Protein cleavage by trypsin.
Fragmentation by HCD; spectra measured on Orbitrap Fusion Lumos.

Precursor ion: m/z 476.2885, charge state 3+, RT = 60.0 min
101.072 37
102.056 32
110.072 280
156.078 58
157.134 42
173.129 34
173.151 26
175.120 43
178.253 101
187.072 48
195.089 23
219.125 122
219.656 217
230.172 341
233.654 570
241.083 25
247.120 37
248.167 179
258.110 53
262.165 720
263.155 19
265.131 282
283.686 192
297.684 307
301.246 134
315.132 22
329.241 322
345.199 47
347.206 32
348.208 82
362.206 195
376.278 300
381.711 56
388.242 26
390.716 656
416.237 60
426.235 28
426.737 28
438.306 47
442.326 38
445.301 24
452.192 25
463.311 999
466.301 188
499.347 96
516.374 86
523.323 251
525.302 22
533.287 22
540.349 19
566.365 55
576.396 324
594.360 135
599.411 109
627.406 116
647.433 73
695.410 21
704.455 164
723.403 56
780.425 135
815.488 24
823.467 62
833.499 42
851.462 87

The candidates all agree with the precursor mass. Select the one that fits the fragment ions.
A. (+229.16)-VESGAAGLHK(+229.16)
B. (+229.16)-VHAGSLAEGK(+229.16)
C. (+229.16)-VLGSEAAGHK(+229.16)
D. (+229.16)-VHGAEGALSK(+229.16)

The answer is D, (+229.16)-VHGAEGALSK(+229.16). Counting the matched b and y ions gives 2 for A, 7 for B, 4 for C and 19 for D.

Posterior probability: 99%
Annotated peaks:
102.06 imm. E
110.07 imm. H
187.07 internal EG
195.09 internal HG
230.17 tag ion
233.65 b2++
258.11 internal GAE
262.17 b3++
297.68 b4++
301.25 a1+
315.13 internal GAEG
329.24 b1+
362.21 b5++
376.28 y1+
381.71 b6-H2O++
390.72 b6++
426.24 b7++
426.74 b7++ M+1
438.31 a2+
445.30 y2-H2O+
463.31 y2+
466.30 b2+
523.32 b3+
566.37 a4+
576.40 y3+
594.36 b4+
647.43 y4+
695.41 a5+
704.46 y5+
723.40 b5+
780.43 b6+
815.49 y6-H2O+
823.47 a7+
833.50 y6+
851.46 b7+